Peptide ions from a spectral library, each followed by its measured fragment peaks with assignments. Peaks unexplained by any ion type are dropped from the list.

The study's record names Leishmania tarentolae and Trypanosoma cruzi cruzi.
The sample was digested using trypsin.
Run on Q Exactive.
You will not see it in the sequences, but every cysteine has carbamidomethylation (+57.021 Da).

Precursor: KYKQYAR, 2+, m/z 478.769
84.0812	100	K-NH3 immonium
292.1651	15	b2
470.2552	18	p-NH3 2+
537.2775	30	y4
665.3718	48	y5
828.4328	21	y6
Match confidence: 0.99

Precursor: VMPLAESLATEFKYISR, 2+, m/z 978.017
136.0754	5	Y immonium
175.1183	13	y1
183.1487	27	PL-CO internal
201.1236	4	SL internal
203.1199	25	a2
211.1435	27	PL internal
231.1156	13	b2
262.1493	8	y2
282.1803	25	PLA internal
328.1678	9	b3
375.2346	8	y3
411.2234	20	PLAE internal
413.2206	5	MPLA internal
498.2533	10	PLAES internal
538.2969	14	y4
666.3887	5	y5
722.3802	6	y12 2+
757.8930	12	y13 2+
758.3992	17	y13 2+ M+1
813.4599	14	y6
814.4424	10	y14 2+
853.9515	8	y15-H2O 2+
854.4586	9	y15-NH3 2+
862.9633	86	y15 2+
863.4630	100	y15 2+ M+1
942.5046	9	y7
1043.5551	31	y8
1114.5825	45	y9
1227.6793	19	y10
1314.7008	38	y11
1443.7488	36	y12
1514.7864	36	y13
1627.8702	8	y14
1724.9236	26	y15
Match confidence: 0.99

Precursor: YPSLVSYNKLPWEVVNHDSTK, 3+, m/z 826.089
185.0920	24	PS internal
233.1286	49	a2
243.1449	25	NK internal
261.1229	32	b2
280.1661	15	PSL-H2O internal
298.1748	33	PSL internal
330.1434	15	b3-H2O
335.1929	17	y3
348.1550	15	b3
413.1841	13	PWE internal
443.2263	16	b4-H2O
461.2395	21	b4
587.2745	15	y5
701.3184	22	y6
800.3851	23	y7
899.4688	27	y8
1028.5043	17	y9
1165.6354	27	b10
1214.5830	14	y10
1311.6307	100	y11
1424.7302	16	y12
1666.8730	17	y14
Match confidence: 0.99

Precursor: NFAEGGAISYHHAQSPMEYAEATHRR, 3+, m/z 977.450
234.1231	97	a2
262.1177	84	b2
316.1288	8	b3-NH3
333.1552	63	b3
462.1956	11	b4
724.3386	14	y12 2+
823.8883	26	y14 2+
892.4150	31	y15 2+
960.9481	22	y16 2+
1003.5073	11	y8
1042.4769	15	y17 2+
1085.9921	34	y18 2+
1142.5410	25	y19 2+
1178.0498	12	y20 2+
1206.5646	19	y21 2+
1235.0823	100	y22 2+
1291.0872	13	y23-NH3 2+
1299.6018	61	y23 2+
1335.1248	48	y24 2+
1335.6193	100	y24 2+ M+1
Match confidence: 0.99